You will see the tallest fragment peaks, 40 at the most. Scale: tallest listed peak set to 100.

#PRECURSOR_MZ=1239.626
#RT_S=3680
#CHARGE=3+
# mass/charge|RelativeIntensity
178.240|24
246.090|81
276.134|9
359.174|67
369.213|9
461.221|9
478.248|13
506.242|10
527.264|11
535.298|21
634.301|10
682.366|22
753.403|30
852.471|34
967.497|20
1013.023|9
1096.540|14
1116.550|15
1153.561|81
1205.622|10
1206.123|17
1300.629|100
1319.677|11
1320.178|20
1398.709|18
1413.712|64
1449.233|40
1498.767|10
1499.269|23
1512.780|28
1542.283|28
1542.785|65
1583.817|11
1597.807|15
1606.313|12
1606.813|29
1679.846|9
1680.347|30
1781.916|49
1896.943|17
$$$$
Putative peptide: MNLFQSVTSALDNSLAKDPTAVIFGEDVAFGGVFR, 0.99
Calculated mass: 3715.8556 Da | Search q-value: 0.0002 | From protein: 2-oxoisovalerate dehydrogenase subunit beta, mitochondrial (BCKDHB, P21953) | Neutral mass: 3715.856 Da
Peak assignments:
| m/z | ion |
|---|---|
| 535.30 | y5 |
| 682.37 | y6 |
| 753.40 | y7 |
| 852.47 | y8 |
| 967.50 | y9 |
| 1096.54 | y10 |
| 1153.56 | y11 |
| 1300.63 | y12 |
| 1413.71 | y13 |
| 1512.78 | y14 |
| 1583.82 | y15 |
| 1781.92 | y17 |
| 1896.94 | y18 |
| 1013.02 | y19++ |
| 1205.62 | y23++ |
| 1319.68 | y25++ |
| 1398.71 | y27++ |
| 1449.23 | y28++ |
| 1498.77 | y29++ |
| 1542.28 | y30++ |
| 1606.31 | y31++ |
| 1679.85 | y32++ |
| 246.09 | b2 |
| 359.17 | b3 |
| 506.24 | b4 |
| 634.30 | b5 |
| 1597.81 | y31-NH3++ |
| 478.25 | a4 |
| 276.13 | int FQ |
| 369.21 | int PTAV |
| 1206.12 | y23++ 13C |
| 1320.18 | y25++ 13C |
| 1499.27 | y29++ 13C |
| 1542.79 | y30++ 13C |
| 1606.81 | y31++ 13C |
| 1680.35 | y32++ 13C |

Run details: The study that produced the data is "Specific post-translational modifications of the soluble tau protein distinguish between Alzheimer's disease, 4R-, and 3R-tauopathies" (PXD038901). The sample material stems from Homo sapiens. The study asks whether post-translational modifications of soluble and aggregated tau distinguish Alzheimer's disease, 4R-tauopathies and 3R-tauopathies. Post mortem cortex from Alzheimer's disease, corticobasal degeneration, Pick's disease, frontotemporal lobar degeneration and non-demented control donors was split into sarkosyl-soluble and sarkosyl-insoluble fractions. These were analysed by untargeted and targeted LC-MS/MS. Sample conditions: material: post mortem brain cortex. The enzyme used for digestion was trypsin. The instrument was Orbitrap Fusion Lumos, and the fragmentation method was HCD.